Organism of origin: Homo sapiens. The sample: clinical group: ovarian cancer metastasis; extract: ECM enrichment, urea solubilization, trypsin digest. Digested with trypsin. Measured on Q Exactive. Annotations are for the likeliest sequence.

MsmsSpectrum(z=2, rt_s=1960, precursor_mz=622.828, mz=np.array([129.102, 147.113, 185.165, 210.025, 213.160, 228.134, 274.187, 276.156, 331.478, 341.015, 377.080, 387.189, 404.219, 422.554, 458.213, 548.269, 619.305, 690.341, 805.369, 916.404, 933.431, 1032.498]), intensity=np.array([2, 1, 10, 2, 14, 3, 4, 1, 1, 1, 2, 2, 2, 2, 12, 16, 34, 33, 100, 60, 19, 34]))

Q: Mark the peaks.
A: 147.113 (y1 +K); 276.156 (y2 +E); 404.219 (y3 +Q); 548.269 (y5 +GS); 619.305 (y6 +A); 690.341 (y7 +A); 805.369 (y8 +N[+0.9840]); 933.431 (y9 +Q); 1032.498 (y10 +V); 213.160 (b2 +VL); 129.102 (y1-H2O); 387.189 (y3-NH3); 916.404 (y9-NH3); 458.213 (y9-H2O(2+)); 185.165 (a2); 228.134 (VQ internal)

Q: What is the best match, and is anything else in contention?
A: VLVQN[+0.9840]AAGSQEK
P(correct): 0.99